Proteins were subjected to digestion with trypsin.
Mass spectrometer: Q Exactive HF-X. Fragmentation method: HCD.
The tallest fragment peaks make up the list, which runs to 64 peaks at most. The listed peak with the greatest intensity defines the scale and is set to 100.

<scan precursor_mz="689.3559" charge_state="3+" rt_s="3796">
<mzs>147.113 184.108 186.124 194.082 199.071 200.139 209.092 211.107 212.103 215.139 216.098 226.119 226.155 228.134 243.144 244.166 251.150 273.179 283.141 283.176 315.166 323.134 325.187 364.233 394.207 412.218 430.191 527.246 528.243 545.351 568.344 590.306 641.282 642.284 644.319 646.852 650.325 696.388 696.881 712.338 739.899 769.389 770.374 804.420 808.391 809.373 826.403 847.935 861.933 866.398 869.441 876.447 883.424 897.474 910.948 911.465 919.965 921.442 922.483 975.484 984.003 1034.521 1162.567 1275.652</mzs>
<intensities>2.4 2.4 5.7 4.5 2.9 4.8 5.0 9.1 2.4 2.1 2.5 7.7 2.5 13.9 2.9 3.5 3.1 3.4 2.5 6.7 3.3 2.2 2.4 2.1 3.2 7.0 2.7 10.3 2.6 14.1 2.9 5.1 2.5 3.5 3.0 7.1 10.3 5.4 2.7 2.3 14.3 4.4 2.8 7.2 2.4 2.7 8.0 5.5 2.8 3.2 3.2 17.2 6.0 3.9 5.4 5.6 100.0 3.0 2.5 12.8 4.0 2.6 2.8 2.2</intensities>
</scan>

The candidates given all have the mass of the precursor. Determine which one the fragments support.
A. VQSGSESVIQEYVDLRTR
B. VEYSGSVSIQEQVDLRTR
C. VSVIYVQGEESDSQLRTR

Best fit: A

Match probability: 99%
Peak labels:
- a2, 200.139
- b2-NH3, 211.107
- QS internal, 216.098
- b2, 228.134
- y4++, 273.179
- b3, 315.166
- y4, 545.351
- y9++, 590.306
- y10++, 646.852
- y11++, 696.388
- y12++, 739.899
- y13++, 804.420
- y14++, 847.935
- b9-H2O, 869.441
- y15++, 876.447
- y16-H2O++, 910.948
- y16-NH3++, 911.465
- y16++, 919.965
- y17-NH3++, 975.484
- y17++, 984.003
- y8-NH3, 1034.521
- y9-NH3, 1162.567
- y10-NH3, 1275.652